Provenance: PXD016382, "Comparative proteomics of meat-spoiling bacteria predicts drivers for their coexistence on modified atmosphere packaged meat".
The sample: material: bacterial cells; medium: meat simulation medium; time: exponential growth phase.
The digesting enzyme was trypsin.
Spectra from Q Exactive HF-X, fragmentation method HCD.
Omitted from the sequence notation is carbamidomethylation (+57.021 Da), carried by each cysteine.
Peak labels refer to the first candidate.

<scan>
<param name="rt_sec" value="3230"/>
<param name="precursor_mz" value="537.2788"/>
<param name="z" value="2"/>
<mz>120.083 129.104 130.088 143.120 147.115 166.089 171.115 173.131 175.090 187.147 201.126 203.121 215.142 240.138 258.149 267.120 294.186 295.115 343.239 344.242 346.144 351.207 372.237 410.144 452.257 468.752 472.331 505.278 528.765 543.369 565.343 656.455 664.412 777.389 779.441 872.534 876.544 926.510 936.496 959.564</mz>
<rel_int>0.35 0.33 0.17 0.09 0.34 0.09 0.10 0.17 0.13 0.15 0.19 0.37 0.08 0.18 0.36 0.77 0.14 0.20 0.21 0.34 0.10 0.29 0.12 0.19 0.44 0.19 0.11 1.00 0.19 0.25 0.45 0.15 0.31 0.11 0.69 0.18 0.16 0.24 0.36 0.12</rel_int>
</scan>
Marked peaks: 120.083 F immonium, 129.104 y(1)-H2O, 130.088 y(1)-NH3, 147.115 y(1), 187.147 LT-CO internal, 215.142 LT internal, 267.120 a(2), 294.186 y(2), 295.115 b(2), 346.144 b(3)-CH4SO, 351.207 y(3), 410.144 b(3), 452.257 y(4), 505.278 prec-CH4SO 2+, 528.765 prec-NH3 2+, 565.343 y(5), 664.412 y(6), 779.441 y(7), 926.510 y(8)
Proposed peptides:
  M[Oxidation]FDVLTGFK	99%
Modified residues: oxidation on M1
Elemental formula: C50H76N10O14S
Precursor error: +15.6 ppm
Explained intensity: 62%
Bonds covered: 8 of 8
Order not shown by the fragments: none